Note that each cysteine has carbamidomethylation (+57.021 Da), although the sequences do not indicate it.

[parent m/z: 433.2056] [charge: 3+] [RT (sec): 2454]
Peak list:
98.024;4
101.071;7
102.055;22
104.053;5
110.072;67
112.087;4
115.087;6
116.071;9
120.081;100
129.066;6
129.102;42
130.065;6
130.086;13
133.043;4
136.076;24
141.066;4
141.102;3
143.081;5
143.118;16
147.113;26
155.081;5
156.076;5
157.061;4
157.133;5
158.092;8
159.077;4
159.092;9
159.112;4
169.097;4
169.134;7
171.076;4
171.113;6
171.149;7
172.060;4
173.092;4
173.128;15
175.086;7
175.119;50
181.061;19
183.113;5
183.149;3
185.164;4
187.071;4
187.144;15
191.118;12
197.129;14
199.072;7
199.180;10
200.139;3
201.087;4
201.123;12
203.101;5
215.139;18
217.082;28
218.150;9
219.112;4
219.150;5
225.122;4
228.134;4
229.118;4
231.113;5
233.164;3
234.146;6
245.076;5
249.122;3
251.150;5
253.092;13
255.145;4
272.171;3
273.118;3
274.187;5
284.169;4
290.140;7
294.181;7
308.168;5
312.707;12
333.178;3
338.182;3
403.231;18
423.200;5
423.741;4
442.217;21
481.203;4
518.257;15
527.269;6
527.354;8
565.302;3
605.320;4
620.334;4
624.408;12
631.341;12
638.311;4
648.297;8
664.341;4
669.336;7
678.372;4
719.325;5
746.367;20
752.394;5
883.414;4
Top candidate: DEGLHDIDIDR
Confidence: 99%
Monoisotopic mass: 1296.5946 Da; Matched intensity: 29%; Bonds covered: 7 of 10; From protein: Translocon-associated protein subunit alpha (PANT1444_LOCUS7223, A0A7S0EDI2); Location: 21-31; Measured neutral mass: 1296.595 Da; Termini: one end was not made by the enzyme
Peak assignments: imm E (102.055), imm H (110.072), imm R-NH3 (112.087), y1-NH3 (158.092), y1 (175.119), a2 (217.082), b2 (245.076), y2-NH3 (273.118), y3 (403.231), internal GLHD (423.200), y7++ (442.217), internal HDID (481.203), y4 (518.257), y9++ (527.269), y5 (631.341), y6 (746.367)

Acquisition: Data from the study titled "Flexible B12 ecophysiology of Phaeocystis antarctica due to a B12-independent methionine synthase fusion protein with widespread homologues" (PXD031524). Sample source (organism): Phaeocystis antarctica. Protein digestion was performed with trypsin. Instrument for these spectra: Q Exactive.